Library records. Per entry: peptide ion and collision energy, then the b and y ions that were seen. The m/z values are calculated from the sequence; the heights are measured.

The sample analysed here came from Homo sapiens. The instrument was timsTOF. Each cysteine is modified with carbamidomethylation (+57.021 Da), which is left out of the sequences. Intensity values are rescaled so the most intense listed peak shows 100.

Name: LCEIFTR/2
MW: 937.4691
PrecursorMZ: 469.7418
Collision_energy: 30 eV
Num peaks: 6
276.167 8 y2
403.165 15 b3
423.235 18 y3
536.319 44 y4
665.362 100 y5
825.392 29 y6

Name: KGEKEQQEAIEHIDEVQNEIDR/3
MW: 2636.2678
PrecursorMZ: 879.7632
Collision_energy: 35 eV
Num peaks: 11
315.166 37 b3
403.230 43 y3
514.754 72 b9++
532.273 69 y4
635.817 93 b11++
646.315 7 y5
774.374 100 y6
932.458 7 b16++
969.464 58 y16++
1117.512 44 y9
1141.585 29 b10

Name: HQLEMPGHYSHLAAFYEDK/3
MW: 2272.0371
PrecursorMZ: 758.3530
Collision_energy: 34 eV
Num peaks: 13
465.716 52 b8++
508.251 35 b4
554.246 37 y4
590.764 100 b10++
639.292 42 b5
715.835 44 b12++
793.366 46 b7
817.884 72 y14++
883.404 33 y15++
930.425 69 b8
941.938 49 b16++
1004.467 7 y17++
1006.460 26 b17++